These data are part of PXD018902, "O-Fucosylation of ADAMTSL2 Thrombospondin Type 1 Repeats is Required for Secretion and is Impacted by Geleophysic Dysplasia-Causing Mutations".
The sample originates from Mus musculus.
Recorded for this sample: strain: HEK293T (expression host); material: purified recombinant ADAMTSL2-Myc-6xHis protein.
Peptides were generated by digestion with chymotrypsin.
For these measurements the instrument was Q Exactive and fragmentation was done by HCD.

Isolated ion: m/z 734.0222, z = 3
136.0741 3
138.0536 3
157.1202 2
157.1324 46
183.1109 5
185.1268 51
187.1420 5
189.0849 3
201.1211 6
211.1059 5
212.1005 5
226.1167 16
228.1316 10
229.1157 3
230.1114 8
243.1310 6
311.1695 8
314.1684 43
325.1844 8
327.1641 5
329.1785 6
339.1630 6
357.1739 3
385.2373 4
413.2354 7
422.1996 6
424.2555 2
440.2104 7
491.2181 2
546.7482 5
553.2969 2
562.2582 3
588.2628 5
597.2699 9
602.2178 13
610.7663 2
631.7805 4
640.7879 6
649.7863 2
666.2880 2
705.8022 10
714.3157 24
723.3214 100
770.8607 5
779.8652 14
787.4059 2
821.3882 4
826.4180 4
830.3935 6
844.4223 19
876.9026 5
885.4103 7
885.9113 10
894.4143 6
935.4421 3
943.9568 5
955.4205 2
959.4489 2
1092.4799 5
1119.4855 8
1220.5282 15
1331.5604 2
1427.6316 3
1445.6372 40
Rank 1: ALEVQTLPQTC(cam)DGPKAHTSF (0.99)
Modifications: carbamidomethylation on C11; Calculated monoisotopic mass: 2199.0630 Da; Matched intensity: 84%; Backbone bonds with an ion: 13 of 19; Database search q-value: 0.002; Protein: Alpha-2-macroglobulin (A2M, Q7SIH1); Residues: 1379-1398; Species: Bos taurus; Precursor neutral mass: 2199.045 Da
Peak annotations: 723.3214 y13 2+; 185.1268 b2; 157.1324 a2; 314.1684 b3; 1445.6372 y13; 714.3157 y13-H2O 2+; 844.4223 y8; 226.1167 internal-PQ; 1220.5282 y11; 779.8652 y14 2+; 602.2178 internal-PQTC(cam)D; 228.1316 internal-VQ; 885.9113 y16-NH3 2+; 230.1114 internal-QT; 311.1695 internal-VQT-H2O; 1119.4855 y10; 885.4103 y16-H2O 2+; 413.2354 b4; 243.1310 internal-LE; 830.3935 y15 2+; 339.1630 internal-EVQ-H2O; 329.1785 internal-VQT; 201.1211 internal-EV-CO; 894.4143 y16 2+; 327.1641 internal-PQT; 211.1059 internal-EV-H2O; 212.1005 internal-QT-H2O; 770.8607 y14-H2O 2+; 943.9568 y17 2+; 826.4180 y8-H2O; 821.3882 y15-H2O 2+; 189.0849 internal-TS; 935.4421 y17-NH3 2+; 357.1739 internal-EVQ; 1427.6316 y13-H2O; 562.2582 y5; 229.1157 internal-EV; 666.2880 y12-NH3 2+; 1331.5604 y12-NH3; 787.4059 y7; 959.4489 y9; 491.2181 y4; 610.7663 y11 2+